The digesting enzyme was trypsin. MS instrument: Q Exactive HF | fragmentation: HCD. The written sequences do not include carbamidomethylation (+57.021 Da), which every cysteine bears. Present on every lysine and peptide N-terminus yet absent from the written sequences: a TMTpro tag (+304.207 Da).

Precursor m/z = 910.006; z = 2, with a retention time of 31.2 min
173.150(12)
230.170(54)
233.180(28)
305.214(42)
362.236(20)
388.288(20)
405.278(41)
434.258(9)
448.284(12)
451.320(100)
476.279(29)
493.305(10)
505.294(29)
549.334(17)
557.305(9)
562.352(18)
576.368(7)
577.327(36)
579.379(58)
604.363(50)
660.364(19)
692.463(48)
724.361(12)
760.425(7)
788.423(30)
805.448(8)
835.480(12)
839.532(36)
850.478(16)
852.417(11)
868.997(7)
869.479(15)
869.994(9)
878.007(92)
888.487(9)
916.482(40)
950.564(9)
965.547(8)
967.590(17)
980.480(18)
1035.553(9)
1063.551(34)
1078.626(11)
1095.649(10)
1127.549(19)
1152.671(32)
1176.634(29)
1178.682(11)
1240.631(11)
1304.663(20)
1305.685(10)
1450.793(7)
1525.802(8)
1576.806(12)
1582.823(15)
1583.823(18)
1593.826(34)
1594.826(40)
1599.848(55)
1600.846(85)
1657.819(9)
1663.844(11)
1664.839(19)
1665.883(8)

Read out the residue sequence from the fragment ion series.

Neutral mass 1817.997 Da (precursor m/z 910.006, 2+).

y ladder as read from the C-terminus, with water plus a proton (19.018) as the base:
y1 451.320: +432.302 = K(+304.21)
y2 579.379: +128.059 = Q
y3 692.463: +113.084 = L/I
y4 839.532: +147.069 = F
y5 967.590: +128.058 = Q
y6 1095.649: +128.059 = Q
The whole peptide (MH+) lies 723.36 above the last y ion, matching an unread stretch

b ladder as read from the N-terminus, with a proton (1.007) as the base:
b1 362.236: +361.229 = G with the terminal +304.21
b2 476.279: +114.043 = N
b3 577.327: +101.048 = T
b4 724.361: +147.034 = M(+15.99)
b5 852.417: +128.056 = Q
b6 980.480: +128.063 = Q
b7 1127.549: +147.069 = F
b8 1240.631: +113.082 = L/I
Beyond the last b ion, up to the whole peptide (MH+, less water): 560.36 = a gap that may be K(+304.21) + Q (this step gives no order)

The peptide GNTM[Oxidation]QQFLQK is the match, with a theoretical mass of 1817.995 Da. Telling L from I takes more than these masses.

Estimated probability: 0.99
Fragment matches: {"y1": 451.320, "y2": 579.379, "y3": 692.463, "y4": 839.532, "y5": 967.590, "y6": 1095.649, "b1": 362.236, "b2": 476.279, "b3": 577.327, "b4": 724.361, "b5": 852.417, "b6": 980.480, "b7": 1127.549, "b8": 1240.631, "y2-NH3": 562.352, "y5-NH3": 950.564, "y6-NH3": 1078.626, "y7-CH4SO": 1178.682, "b4-CH4SO": 660.364, "b5-CH4SO": 788.423, "b6-CH4SO": 916.482, "b7-CH4SO": 1063.551, "b8-CH4SO": 1176.634, "a2": 448.284, "a3": 549.334, "prec-CH4SO++": 878.007, "cleaved tag": 305.214}